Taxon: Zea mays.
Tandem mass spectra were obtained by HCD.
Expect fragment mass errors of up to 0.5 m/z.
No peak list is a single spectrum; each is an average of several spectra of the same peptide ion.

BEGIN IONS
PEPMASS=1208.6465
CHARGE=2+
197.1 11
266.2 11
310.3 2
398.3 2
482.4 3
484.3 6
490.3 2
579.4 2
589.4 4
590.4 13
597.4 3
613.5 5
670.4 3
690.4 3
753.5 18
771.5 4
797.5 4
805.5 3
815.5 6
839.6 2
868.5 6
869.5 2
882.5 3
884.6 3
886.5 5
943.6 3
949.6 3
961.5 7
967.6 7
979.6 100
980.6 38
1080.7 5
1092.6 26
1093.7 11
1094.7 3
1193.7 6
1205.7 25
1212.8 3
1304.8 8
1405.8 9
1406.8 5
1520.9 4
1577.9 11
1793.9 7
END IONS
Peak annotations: 590.4 [y6], 753.5 [y7 +Y], 882.5 [y8 +E], 979.6 [y9 +P], 1092.6 [y10 +L], 1205.7 [y11 +L], 1304.8 [y12 +V], 1405.8 [y13 +T], 1520.9 [y14 +D], 1577.9 [y15 +G], 1793.9 [y17 +SE], 839.6 [b8], 961.5 [y9-H2O], 1193.7 [b12-H2O], 482.4 [a5], 868.5 [a9], 980.6 [y9 isotope], 1093.7 [y10 isotope], 1406.8 [y13 isotope]
Suggested sequence: LIPVSLSEGDTVLLPEYGGTEVK 0.99
Matched intensity: 74%
Backbone bonds with an ion: 11 of 22
Order not fixed by the main ion series: L1-L6, S7-E8, G18-K23